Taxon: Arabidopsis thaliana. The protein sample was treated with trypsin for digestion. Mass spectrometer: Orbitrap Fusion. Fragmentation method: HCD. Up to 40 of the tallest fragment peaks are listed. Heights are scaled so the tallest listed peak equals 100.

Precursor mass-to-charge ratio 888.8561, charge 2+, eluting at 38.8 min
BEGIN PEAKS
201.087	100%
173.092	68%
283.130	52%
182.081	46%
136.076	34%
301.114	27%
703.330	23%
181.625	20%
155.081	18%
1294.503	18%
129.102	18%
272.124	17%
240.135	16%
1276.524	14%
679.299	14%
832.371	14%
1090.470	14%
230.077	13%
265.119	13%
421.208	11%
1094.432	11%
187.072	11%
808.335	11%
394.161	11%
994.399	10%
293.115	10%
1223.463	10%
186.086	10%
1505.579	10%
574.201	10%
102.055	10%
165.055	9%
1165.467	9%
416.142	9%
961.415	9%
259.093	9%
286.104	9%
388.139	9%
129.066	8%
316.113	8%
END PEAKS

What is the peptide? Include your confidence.
AEAGGDGEEEEKYETY [99%]

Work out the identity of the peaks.
182.081,y1
283.130,y2
703.330,y5
832.371,y6
961.415,y7
1276.524,y10
1505.579,y13
201.087,b2
272.124,b3
265.119,y2-H2O
394.161,y3-H2O
173.092,a2
129.066,int AG
186.086,int AGG
187.072,int GE
230.077,int GGD
259.093,int EE
293.115,int YE
301.114,int AGGD
316.113,int GEE
421.208,int EKY
102.055,imm(E)
136.076,imm(Y)

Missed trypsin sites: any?
The missed-cleavage count is 1, with no cut after K12.

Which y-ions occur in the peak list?
y1, y2, y5, y6, y7, y10 and y13.

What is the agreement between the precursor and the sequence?
Calculation gives m/z 888.8578, hence an error of -1.9 ppm.